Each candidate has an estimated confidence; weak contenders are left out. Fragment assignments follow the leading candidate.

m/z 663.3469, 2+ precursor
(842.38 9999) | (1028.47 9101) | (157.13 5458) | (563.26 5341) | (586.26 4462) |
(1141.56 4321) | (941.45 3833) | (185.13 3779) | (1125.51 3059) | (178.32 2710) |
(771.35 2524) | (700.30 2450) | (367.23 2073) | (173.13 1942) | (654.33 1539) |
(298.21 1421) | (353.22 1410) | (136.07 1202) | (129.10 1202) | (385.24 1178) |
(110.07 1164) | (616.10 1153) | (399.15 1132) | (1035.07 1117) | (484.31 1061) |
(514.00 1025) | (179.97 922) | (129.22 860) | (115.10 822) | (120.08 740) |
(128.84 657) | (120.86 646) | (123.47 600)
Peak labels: 586.26 = y4, 700.30 = y5, 771.35 = y6, 842.38 = y7, 941.45 = y8, 1028.47 = y9, 1141.56 = y10, 185.13 = b2, 298.21 = b3, 385.24 = b4, 484.31 = b5, 129.10 = y1-H2O, 367.23 = b4-H2O, 157.13 = a2
Sequences that fit:
1. AILSVAANPNC[Nethylmaleimide]K	99%
Precursor mass error: -1.3 ppm; Measured neutral mass: 1324.679 Da; Order not fixed by the main ion series: A1-I2, P9-K12

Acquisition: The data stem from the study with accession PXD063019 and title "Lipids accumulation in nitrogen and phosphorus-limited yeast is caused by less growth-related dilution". Species listed for the study: Yarrowia lipolytica and Rhodotorula toruloides. The sample: strain: IFO0880; material: cells; method: label-free data-dependent acquisition, Orbitrap Fusion Lumos. The protease used was trypsin. Which fragmentation method? HCD.